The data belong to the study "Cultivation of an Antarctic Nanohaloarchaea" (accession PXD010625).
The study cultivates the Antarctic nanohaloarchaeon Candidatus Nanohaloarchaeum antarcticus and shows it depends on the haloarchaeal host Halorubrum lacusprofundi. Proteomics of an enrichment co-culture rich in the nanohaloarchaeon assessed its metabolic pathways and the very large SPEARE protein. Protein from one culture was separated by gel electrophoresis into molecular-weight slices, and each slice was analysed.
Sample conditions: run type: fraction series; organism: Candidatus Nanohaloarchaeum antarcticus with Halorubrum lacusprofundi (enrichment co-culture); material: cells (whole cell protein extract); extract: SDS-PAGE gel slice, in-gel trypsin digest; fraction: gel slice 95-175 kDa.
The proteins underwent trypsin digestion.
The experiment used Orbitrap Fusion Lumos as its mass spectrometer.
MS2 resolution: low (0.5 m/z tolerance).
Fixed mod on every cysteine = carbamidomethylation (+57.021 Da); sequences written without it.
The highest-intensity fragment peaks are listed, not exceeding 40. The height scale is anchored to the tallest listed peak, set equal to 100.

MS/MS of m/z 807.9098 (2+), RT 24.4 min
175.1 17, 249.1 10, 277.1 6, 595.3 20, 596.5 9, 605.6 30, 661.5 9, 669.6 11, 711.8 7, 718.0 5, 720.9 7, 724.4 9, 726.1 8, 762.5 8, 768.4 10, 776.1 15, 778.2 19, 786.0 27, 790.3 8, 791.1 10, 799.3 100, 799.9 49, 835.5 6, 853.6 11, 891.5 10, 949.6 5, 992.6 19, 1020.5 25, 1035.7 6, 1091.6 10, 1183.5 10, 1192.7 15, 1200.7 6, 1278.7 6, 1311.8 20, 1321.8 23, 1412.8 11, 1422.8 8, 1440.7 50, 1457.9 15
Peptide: YLETVREEYKER
Posterior probability: 0.99
Modifications: none
Monoisotopic mass: 1613.8049 Da
Share of listed intensity explained: 64%
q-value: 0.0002
Neutral mass: 1613.805 Da
Peaks accounted for: 175.1 = y1, 595.3 = y4, 724.4 = y5, 853.6 = y6, 605.6 = y9^2, 277.1 = b2, 762.5 = b6, 891.5 = b7, 1020.5 = b8, 1183.5 = b9, 1311.8 = b10, 1440.7 = b11, 720.9 = b11^2, 835.5 = y6-H2O, 1091.6 = y8-NH3, 1192.7 = y9-NH3, 1321.8 = y10-NH3, 1422.8 = b11-H2O, 249.1 = a2, 992.6 = y7-NH3 or a8, 799.3 = p-H2O^2